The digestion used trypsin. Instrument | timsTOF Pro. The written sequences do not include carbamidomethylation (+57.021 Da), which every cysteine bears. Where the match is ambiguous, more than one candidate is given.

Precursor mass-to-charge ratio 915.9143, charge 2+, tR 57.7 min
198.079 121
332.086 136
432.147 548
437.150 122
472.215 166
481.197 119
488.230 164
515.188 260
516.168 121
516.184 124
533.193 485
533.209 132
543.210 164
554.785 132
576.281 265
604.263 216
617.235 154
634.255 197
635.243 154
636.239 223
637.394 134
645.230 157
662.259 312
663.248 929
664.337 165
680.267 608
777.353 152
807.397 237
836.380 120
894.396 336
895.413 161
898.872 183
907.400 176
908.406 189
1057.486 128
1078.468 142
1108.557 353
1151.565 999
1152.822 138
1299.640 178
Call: ADMNTFPTFKFEDPK[Carbamyl]
Assignment confidence: 20%
Could also be: ADMNTFPTFK[Carbamyl]FEDPK [10%]; anything else [70%]
Observed mass: 1829.814 Da
Fragment assignments (best match): 1151.57: y9, 663.25: b6-NH3, 680.27: b6, 432.15: b4, 662.26: b6-H2O, 576.28: y9²⁺, 515.19: b5-H2O, 907.40: p-NH3²⁺, 533.21: b5, 516.17: b5-NH3